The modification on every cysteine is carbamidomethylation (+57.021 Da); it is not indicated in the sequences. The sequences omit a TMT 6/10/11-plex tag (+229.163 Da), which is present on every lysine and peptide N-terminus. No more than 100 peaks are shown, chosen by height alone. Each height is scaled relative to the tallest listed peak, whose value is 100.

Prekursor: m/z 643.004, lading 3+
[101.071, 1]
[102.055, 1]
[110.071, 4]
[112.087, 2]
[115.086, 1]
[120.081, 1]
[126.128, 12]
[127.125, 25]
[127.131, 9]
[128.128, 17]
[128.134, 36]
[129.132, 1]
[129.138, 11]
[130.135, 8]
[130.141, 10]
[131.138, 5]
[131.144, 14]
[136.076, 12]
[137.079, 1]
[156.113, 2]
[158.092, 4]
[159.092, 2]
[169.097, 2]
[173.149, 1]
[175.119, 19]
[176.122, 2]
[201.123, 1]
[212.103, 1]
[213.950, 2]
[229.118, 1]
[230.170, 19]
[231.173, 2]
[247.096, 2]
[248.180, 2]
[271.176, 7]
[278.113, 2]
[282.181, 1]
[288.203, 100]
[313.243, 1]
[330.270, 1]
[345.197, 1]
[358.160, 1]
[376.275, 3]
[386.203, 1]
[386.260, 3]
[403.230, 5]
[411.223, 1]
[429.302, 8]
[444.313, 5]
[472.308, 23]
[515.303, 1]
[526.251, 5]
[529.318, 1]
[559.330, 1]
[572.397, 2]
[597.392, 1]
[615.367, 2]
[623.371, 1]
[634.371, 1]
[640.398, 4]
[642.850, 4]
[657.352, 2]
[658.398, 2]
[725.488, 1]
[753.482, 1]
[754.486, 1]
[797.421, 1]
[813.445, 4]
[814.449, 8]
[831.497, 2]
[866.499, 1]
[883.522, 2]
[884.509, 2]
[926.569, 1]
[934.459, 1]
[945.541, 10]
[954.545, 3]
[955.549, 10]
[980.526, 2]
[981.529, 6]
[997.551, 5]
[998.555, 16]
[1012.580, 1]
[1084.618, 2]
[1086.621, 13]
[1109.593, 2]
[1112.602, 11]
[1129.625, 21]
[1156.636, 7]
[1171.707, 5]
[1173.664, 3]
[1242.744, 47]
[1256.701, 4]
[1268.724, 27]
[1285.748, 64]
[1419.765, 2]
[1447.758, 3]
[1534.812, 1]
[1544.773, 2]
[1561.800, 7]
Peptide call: DKENPNQYNYIA
Posterior probability: 90%
Elemental formula: C80[13C]8H133N19[15N]2O27; Share of listed intensity explained: 30%; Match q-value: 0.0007; Protein match: Cullin-4B (CUL4B, Q13620); Neutral mass: 1925.990 Da; Order not fixed by the main ion series: K2-E3, P5-N6, Q7-Y8, Y10-A12
Fragment assignments: Q immonium (101.071), E immonium (102.055), reporter ion (126.128), reporter ion (127.125), reporter ion (127.131), reporter ion (128.128), reporter ion (128.134), reporter ion (129.132), reporter ion (129.138), reporter ion (130.135), reporter ion (130.141), reporter ion (131.138), reporter ion (131.144), Y immonium (136.076), Y immonium isotope (137.079), intact tag (230.170), intact tag isotope (231.173), b1 (345.197), b3 (831.497), b4 (945.541), b6 (1156.636), a8 (1419.765), b8 (1447.758), b9-NH3 (1544.773), b9 (1561.800)

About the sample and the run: The sample was taken from Homo sapiens. Proteins were digested with trypsin. The mass spectrometer was Q Exactive HF-X. Where isotope peaks gave a fragment's charge, it was converted to its singly charged m/z.